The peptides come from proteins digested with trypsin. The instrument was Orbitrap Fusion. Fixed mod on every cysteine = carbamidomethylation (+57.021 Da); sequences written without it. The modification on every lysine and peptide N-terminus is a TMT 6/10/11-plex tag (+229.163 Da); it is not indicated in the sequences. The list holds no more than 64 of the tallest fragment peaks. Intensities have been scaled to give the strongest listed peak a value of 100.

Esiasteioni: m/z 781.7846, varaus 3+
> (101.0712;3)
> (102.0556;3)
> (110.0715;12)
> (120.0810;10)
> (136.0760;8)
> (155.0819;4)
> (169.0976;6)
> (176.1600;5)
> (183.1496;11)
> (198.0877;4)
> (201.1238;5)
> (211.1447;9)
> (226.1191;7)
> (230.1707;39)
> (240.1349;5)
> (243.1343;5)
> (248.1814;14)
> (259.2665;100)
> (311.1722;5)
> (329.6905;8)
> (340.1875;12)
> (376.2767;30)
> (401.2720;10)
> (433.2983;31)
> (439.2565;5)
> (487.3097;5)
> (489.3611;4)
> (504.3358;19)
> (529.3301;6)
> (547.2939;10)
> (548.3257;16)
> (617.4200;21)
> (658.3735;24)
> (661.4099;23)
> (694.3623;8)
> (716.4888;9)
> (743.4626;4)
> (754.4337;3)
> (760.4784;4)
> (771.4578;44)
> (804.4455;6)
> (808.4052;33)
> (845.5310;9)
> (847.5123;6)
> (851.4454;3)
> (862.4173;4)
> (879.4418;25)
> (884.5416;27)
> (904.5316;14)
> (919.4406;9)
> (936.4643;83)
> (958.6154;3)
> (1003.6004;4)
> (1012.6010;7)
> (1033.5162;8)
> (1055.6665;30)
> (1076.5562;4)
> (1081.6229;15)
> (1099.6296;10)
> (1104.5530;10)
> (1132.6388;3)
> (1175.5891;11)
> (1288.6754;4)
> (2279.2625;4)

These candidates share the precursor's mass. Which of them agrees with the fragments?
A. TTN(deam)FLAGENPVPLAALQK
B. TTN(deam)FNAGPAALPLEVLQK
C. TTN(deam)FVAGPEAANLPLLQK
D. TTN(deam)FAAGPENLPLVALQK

The answer is B.

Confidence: 95%
Fragment annotation:
- 376.2767: y1
- 504.3358: y2
- 617.4200: y3
- 716.4888: y4
- 845.5310: y5
- 958.6154: y6
- 1055.6665: y7
- 547.2939: b3
- 694.3623: b4
- 808.4052: b5
- 879.4418: b6
- 936.4643: b7
- 1033.5162: b8
- 1104.5530: b9
- 1175.5891: b10
- 1288.6754: b11
- 487.3097: y2-17
- 862.4173: b6-17
- 919.4406: b7-17
- 851.4454: a6
- 1076.5562: a9
- 226.1191: internal-AGP
- 240.1349: internal-PAA
- 340.1875: internal-PLE
- 439.2565: internal-PLEV
- 101.0712: imm. Q
- 102.0556: imm. E
- 120.0810: imm. F
- 230.1707: cleaved tag